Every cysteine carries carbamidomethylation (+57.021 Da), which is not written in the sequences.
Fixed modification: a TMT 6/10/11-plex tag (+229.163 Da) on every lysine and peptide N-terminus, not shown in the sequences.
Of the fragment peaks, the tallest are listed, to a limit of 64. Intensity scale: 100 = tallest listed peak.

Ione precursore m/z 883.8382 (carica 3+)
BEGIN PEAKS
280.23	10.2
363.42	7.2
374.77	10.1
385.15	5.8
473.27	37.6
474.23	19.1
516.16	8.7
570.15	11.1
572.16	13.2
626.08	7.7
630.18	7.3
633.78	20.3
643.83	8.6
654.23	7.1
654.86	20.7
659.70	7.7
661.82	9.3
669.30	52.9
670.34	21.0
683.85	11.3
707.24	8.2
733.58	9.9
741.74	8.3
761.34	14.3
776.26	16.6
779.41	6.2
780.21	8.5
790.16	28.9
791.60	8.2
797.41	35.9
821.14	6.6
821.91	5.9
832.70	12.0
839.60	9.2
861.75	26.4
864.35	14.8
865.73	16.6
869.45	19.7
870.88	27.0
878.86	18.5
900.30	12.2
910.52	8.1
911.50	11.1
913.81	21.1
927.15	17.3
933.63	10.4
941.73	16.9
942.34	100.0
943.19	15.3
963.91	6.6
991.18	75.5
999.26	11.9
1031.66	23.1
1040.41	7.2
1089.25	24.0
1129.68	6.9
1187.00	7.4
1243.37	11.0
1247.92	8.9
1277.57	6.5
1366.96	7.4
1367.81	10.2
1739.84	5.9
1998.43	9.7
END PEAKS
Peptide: KLS[+79.9663]SIGIQVDCIQPVPK
Estimated confidence: moderate, 75%
Also possible: KLSS[+79.9663]IGIQVDCIQPVPK - very low, 20%
The fragments leave the site open.
Protein match: Disks large-associated protein 4 (DLGAP4, Q9Y2H0) | Protein positions: 663-679 | Organism: Homo sapiens
Explained peaks (best match): b13-H3PO4++ at 942.34 | b13++ at 991.18 | y4+ at 669.30 | y2+ at 473.27 | y5+ at 797.41 | b10++ at 790.16 | b11++ at 870.88 | b11-H2O++ or b11-NH3++ at 861.75 | b15++ at 1089.25 | y4+ isotope at 670.34 | y9-H2O++ at 633.78 | b12++ at 927.15 | y3+ at 572.16 | b9-H3PO4++ or b8++ at 683.85 | b7-H3PO4++ at 570.15 | y13-H2O++ or a3+ at 839.60 | b10-H3PO4++ at 741.74 | y12++ at 791.60 | y10++ at 707.24 | y6+ at 910.52 | b9-H3PO4+ at 1366.96 | b15-H3PO4++ at 1040.41 | b11-H3PO4++ at 821.14 | y5-H2O+ at 779.41 | b11+ at 1739.84 | b3-H3PO4++ at 385.15

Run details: Source species: Homo sapiens. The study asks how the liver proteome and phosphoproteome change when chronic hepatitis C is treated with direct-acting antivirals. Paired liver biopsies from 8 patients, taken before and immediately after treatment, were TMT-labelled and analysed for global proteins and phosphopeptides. Instrument for these spectra: Orbitrap Fusion. MS2 resolution: low (0.5 m/z tolerance).